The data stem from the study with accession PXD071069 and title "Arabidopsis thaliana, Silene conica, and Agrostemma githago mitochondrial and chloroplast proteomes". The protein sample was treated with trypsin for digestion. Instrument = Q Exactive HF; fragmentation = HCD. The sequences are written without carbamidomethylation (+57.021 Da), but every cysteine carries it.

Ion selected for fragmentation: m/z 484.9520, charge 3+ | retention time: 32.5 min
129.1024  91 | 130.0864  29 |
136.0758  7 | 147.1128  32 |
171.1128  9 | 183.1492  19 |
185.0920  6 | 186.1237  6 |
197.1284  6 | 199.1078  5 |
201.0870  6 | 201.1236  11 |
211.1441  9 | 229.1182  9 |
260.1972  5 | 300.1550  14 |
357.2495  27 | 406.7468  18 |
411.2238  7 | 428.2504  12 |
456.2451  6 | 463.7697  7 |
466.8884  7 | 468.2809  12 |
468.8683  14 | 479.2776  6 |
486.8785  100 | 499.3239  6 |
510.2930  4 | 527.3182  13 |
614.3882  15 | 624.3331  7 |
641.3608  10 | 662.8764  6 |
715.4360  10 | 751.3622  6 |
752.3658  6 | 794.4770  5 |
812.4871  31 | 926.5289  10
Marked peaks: 129.1024 y1-H2O, 130.0864 y1-NH3, 147.1128 y1, 171.1128 internal AV, 199.1078 internal PT, 201.0870 internal EA, 201.1236 internal VE-CO, 211.1441 b2-NH3, 229.1182 internal VE, 260.1972 y2, 300.1550 internal VEA, 357.2495 y3, 406.7468 y7 2+, 411.2238 b4-NH3, 428.2504 b4, 456.2451 internal PTKE, 463.7697 y8 2+, 468.2809 y4-H2O, 479.2776 precursor-NH3 3+, 499.3239 a5, 510.2930 b5-NH3, 527.3182 b5, 614.3882 y5, 624.3331 b6-NH3, 641.3608 b6, 662.8764 y12 2+, 715.4360 y6, 794.4770 y7-H2O, 812.4871 y7, 926.5289 y8
First choice: KVEAVNPTKEPLK
Match confidence: 99%
Formula: C65H113N17O20
Precursor mass error: -0.4 ppm
Intensity explained: 71%
Bond coverage: 9 of 12
Neutral mass: 1451.834 Da